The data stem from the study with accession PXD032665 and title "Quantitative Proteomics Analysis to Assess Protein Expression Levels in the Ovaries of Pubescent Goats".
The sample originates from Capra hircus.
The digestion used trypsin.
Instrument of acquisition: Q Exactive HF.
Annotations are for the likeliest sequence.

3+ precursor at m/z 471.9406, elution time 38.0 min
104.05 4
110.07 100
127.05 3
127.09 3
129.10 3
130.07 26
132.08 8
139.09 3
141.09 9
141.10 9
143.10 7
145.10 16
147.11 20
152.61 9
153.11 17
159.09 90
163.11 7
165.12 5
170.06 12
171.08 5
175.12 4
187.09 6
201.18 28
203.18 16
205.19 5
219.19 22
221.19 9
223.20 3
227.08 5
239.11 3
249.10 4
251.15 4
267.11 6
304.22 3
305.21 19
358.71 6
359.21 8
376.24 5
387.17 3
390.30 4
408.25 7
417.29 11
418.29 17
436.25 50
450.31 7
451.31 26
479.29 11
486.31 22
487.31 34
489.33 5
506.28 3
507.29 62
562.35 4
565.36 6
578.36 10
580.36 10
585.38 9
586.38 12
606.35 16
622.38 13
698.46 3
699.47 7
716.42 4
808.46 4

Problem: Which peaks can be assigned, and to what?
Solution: 451.31 -> y1 +K[+304.2054], 565.36 -> y2 +N, 622.38 -> y3 +G, 808.46 -> y4 +W, 436.25 -> b1 +[+304.2054]-M, 507.29 -> b2 +A, 606.35 -> b3 +V, 408.25 -> a1, 479.29 -> a2, 578.36 -> a3, 104.05 -> imm. M, 159.09 -> imm. W, 305.21 -> intact tag

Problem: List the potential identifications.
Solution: [+304.2054]-MAVWGNK[+304.2054] - near certain, 98%

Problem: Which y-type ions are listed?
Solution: y1, y2, y3 and y4.

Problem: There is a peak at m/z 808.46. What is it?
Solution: m/z 808.46: y4, the last 4 residues (WGNK), charge 1+.

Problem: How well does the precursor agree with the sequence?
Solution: Computed m/z 471.9426, giving -4.2 ppm error.

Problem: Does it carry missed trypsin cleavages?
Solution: The peptide contains none.